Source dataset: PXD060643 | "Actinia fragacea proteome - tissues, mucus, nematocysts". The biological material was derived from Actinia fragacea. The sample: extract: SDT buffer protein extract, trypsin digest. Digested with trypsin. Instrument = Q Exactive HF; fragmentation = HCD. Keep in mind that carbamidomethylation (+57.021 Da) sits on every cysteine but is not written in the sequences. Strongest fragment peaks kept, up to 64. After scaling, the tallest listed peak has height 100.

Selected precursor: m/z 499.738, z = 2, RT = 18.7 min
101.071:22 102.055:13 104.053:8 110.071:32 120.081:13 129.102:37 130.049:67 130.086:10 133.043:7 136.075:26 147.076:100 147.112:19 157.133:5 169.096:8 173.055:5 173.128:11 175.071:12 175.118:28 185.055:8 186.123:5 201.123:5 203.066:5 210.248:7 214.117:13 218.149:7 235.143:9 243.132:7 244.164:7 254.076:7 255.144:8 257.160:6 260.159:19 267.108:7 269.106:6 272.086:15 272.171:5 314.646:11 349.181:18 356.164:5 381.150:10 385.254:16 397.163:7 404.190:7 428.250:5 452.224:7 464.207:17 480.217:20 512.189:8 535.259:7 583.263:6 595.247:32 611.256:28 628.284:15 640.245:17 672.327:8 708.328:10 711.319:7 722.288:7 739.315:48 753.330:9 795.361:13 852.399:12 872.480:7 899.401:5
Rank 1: VNEHMQLQ (very strong, 99%)
Calculated mass: 997.4651 Da | Explained intensity: 48% | Cleavages seen: 6 of 7 | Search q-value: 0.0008 | Source protein: Rootletin-like isoform X1 (LOC116290534, A0A6P8HCS5) | Measured neutral mass: 997.461 Da | Order taken from the database: E3-H4
Annotation: 101.07 (Imm-Q), 102.06 (Imm-E), 104.05 (Imm-M), 110.07 (Imm-H), 130.05 (y(1)-NH3), 147.08 (y(1)), 186.12 (a(2)), 214.12 (b(2)), 243.13 (y(2)-NH3), 260.16 (y(2)), 381.15 (internal NEH), 397.16 (internal HMQ), 452.22 (a(4)), 480.22 (b(4)), 512.19 (internal NEHM), 583.26 (a(5)), 611.26 (b(5)), 711.32 (a(6)), 722.29 (b(6)-NH3), 739.32 (b(6)), 852.40 (b(7)), 899.40 (y(7))